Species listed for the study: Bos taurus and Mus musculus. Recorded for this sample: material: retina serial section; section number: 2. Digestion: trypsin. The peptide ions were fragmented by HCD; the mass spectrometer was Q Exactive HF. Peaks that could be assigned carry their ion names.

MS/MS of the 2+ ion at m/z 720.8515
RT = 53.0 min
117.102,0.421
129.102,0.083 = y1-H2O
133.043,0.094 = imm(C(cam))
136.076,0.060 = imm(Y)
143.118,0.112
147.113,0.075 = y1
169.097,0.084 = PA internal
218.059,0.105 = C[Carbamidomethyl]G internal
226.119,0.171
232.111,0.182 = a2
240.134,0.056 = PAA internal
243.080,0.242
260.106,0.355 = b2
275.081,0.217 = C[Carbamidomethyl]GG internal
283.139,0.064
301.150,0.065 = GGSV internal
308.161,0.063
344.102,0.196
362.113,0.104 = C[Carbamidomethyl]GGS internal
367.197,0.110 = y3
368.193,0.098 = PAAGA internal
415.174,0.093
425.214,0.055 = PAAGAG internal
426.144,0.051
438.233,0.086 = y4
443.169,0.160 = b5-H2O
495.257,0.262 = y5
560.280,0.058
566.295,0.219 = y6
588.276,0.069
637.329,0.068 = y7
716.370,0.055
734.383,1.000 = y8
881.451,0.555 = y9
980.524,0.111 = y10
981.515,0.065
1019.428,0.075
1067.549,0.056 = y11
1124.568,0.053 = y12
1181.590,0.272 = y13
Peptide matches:
1) VC[Carbamidomethyl]GGSVFPAAGAGYK (secure, 99%)
Modified residues: carbamidomethylation on C2 | Chemical formula: C64H97N17O19S | Mass error: +1.2 ppm | Share of listed intensity explained: 73% | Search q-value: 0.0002 | Species: Mus musculus | Neutral mass: 1439.688 Da | Order taken from the database: V1-C2, G13-Y14